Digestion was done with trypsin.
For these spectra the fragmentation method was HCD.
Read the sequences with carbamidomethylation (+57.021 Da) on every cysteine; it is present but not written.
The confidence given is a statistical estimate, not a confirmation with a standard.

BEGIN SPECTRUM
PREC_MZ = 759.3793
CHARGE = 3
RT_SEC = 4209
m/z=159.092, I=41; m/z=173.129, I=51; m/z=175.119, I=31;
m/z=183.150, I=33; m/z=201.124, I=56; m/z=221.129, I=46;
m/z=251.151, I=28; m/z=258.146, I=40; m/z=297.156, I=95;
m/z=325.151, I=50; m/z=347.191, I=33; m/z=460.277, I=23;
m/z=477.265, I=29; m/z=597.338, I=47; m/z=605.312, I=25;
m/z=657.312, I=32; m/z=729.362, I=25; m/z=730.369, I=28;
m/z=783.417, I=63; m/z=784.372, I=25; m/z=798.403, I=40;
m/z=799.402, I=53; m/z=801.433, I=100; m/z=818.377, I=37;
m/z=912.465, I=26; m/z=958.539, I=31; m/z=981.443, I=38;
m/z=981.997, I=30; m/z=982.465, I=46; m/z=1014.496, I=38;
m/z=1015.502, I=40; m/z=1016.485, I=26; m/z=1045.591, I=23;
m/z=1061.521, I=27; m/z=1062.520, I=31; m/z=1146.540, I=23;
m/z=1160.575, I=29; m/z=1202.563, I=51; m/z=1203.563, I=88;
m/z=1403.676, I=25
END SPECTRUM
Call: GN[Ammonia-loss]GIENLHYLNDGLWHLAEK (prob. 60%); else GNGIEN[Ammonia-loss]LHYLNDGLWHLAEK (prob. 10%)
The fragments leave the site open.
Labelled peaks for the leading candidate: 347.191 y3 +AEK, 460.277 y4 +L, 597.338 y5 +H, 783.417 y6 +W, 477.265 y8 2+ +GL, 798.403 y13 2+, 325.151 b4, 818.377 b8, 981.443 b9 +Y, 258.146 y2-H2O, 297.156 a4, 159.092 immonium W